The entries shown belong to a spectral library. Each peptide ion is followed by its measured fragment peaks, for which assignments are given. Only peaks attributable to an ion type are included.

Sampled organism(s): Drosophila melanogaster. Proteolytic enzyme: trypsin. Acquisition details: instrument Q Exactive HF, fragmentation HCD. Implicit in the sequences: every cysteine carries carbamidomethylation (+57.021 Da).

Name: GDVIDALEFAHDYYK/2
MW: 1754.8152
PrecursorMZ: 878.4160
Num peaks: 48
129.102 24 y1-H2O
130.086 15 y1-NH3
136.076 16 Imm-Y
147.113 17 y1
157.134 5 internal AL-CO
173.055 9 b2
185.130 3 internal AL
185.165 13 internal VI-CO
187.071 4 internal DA
201.122 5 internal ID-CO
213.160 4 internal VI
229.118 12 internal ID
244.129 15 a3
253.092 14 internal HD
272.124 100 b3
300.155 22 internal IDA
310.174 19 y2
324.129 11 internal AHD
328.186 12 internal DVI
357.214 4 a4
385.207 5 b4
399.223 4 internal VIDA
416.157 10 internal HDY
471.195 5 internal FAHD
473.239 15 y3
487.194 5 internal AHDY
500.236 5 b5
543.273 5 a6
571.271 18 b6
579.221 6 internal HDYY
588.266 30 y4
628.799 5 y10++
686.318 5 y11++
707.324 4 y5-H2O
725.320 41 y5
796.362 32 y6
943.436 51 y7
1054.455 15 y8-H2O
1072.479 45 y8
1168.560 4 b11
1185.562 38 y9
1256.597 36 y10
1283.581 4 b12
1353.611 4 y11-H2O
1354.597 6 y11-NH3
1371.627 73 y11
1446.647 4 b13
1484.693 16 y12
Confidence in the match: very strong

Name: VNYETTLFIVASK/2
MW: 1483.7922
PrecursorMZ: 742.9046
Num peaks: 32
120.081 24 Imm-F
129.102 20 y1-H2O
130.087 6 y1-NH3
136.076 70 Imm-Y
147.113 15 y1
186.124 17 a2
187.144 7 internal TL-CO
197.092 31 b2-NH3
197.127 3 internal TL-H2O
214.119 100 b2
215.140 6 internal TL
234.144 22 y2
250.119 23 internal NY-CO
261.160 4 internal LF
265.118 17 internal YE-CO
278.113 17 internal NY
293.113 13 internal YE
305.182 32 y3
362.206 6 internal TLF
377.182 17 b3
404.249 39 y4
407.158 7 internal NYE
463.257 7 internal TTLF
517.335 21 y5
646.396 4 y6-H2O
664.404 37 y6
777.482 22 y7
878.534 32 y8
979.583 54 y9
1090.604 4 y10-H2O
1108.624 25 y10
1271.686 34 y11
Confidence in the match: very strong

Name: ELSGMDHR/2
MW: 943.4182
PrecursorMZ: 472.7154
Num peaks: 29
84.045 11 Imm-E-H2O
86.097 70 Imm-L/I
88.040 3 Imm-D
102.055 12 a1
104.053 11 Imm-M
110.072 24 Imm-H
117.066 3 internal SG-CO
129.112 2 Imm-R
145.061 3 internal SG
158.093 2 y1-NH3
173.129 3 internal LS-CO
175.119 35 y1
201.124 6 internal LS
215.139 95 a2
225.122 15 b2-H2O
243.134 10 b2
258.146 2 internal LSG
279.628 7 y4++
308.136 14 y5++
312.179 100 y2
342.649 6 y6-H2O++
351.653 25 y6++
369.178 9 b4-H2O
391.130 2 internal SGMD
427.205 21 y3
463.713 14 p-H2O++
558.242 10 y4
615.267 24 y5
702.299 51 y6
Confidence in the match: very strong

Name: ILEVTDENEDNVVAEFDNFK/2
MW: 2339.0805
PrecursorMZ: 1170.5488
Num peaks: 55
183.112 11 internal VT-H2O
199.180 67 a2
201.124 15 internal VT
211.108 4 internal EV-H2O
215.138 5 internal LE-CO
217.082 4 internal TD
227.175 75 b2
229.119 5 internal EV
230.078 5 internal DN
243.134 23 internal LE
244.093 4 internal EN
245.077 5 internal DE
294.181 14 y2
312.154 11 internal EVT-H2O
328.224 4 a3
330.167 3 internal EVT
338.211 3 b3-H2O
342.202 11 internal LEV
346.124 10 internal TDE
356.218 74 b3
359.117 3 internal DEN
377.147 9 internal FDN
391.199 5 y3-NH3
408.225 26 y3
427.291 9 a4
443.251 4 internal LEVT
455.286 9 b4
506.227 3 y4-NH3
523.251 27 y4
538.325 4 b5-H2O
556.334 4 b5
670.321 66 y5
781.353 10 y6-H2O
799.366 44 y6
835.363 4 y14++
853.379 4 y7-NH3
870.400 100 y7
969.468 70 y8
1043.475 4 b9
1068.532 19 y9
1165.544 4 y10-NH3
1182.584 27 y10
1297.601 26 y11
1371.645 4 b12
1426.649 18 y12
1523.667 4 y13-NH3
1540.698 32 y13
1651.708 4 y14-H2O
1652.722 5 y14-NH3
1669.755 15 y14
1784.756 29 y15
1867.798 3 y16-H2O
1868.780 5 y16-NH3
1885.807 38 y16
1984.853 4 y17
Confidence in the match: very strong

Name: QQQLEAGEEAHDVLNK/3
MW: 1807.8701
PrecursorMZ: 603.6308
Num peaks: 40
129.066 42 internal AG
129.102 73 y1-H2O
130.087 29 y1-NH3
147.113 42 y1
159.076 10 internal GE-CO
187.072 21 internal GE
239.114 30 b2-H2O
240.098 84 b2-NH3
244.129 21 y2-NH3
257.124 24 b2
261.156 53 y2
363.202 21 y6++
367.170 15 b3-H2O
368.156 100 b3-NH3
374.240 26 y3
398.716 14 y7++
463.233 13 y8++
473.308 24 y4
480.252 13 b4-H2O
481.237 16 b4-NH3
556.271 35 y10++
588.340 25 y5
591.792 46 y11++
597.628 31 p-H2O+++
597.961 40 p-NH3+++
609.291 16 b5-H2O
647.311 30 y12-H2O++
656.313 32 y12++
659.787 48 b12-H2O++
709.319 20 b13-H2O++
712.848 13 y13++
725.395 38 y6
737.350 13 b7-H2O
768.367 16 y14-NH3++
796.436 24 y7
866.393 15 b8-H2O
925.471 18 y8
995.432 20 b9-H2O
1111.538 23 y10
1182.582 18 y11
Confidence in the match: very strong